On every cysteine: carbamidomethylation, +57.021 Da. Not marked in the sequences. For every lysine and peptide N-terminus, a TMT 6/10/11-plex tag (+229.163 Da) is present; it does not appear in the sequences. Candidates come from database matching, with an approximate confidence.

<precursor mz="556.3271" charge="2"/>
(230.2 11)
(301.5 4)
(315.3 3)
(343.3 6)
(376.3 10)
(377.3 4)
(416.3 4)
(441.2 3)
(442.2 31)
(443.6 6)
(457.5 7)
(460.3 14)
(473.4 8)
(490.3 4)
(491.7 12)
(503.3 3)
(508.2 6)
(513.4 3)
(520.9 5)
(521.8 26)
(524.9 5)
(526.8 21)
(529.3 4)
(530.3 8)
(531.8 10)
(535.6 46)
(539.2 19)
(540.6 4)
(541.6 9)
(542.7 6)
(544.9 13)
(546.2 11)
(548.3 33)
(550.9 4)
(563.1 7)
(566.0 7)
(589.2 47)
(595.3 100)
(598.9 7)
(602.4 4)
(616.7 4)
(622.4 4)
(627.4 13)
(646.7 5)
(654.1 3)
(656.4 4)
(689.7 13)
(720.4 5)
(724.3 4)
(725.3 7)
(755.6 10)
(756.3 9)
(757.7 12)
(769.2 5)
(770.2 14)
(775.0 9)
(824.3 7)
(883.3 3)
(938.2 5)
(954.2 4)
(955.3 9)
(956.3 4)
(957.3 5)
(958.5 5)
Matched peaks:
230.2 → y4 2+
622.4 → y5
343.3 → b1
490.3 → b2
724.3 → b4
442.2 → y4-NH3
315.3 → a1
Likeliest peptide: IFYAVNR
Chance of being right: 0.70
Close rivals: other (prob. 0.30)
Observed mass: 1110.640 Da

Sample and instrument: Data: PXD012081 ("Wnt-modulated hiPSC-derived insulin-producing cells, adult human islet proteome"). The biological material was derived from Homo sapiens. Conditions of this sample: run type: fraction series; material: hiPSC-derived pancreatic endocrine cells and adult pancreatic islets (mixed in TMT pool); extract: basic pH reversed-phase peptide fraction. Digestion enzyme: trypsin. Mass spectrometer: Orbitrap Fusion. Fragmentation method: CID. Fragments were measured at unit resolution, so match them within 0.5 m/z.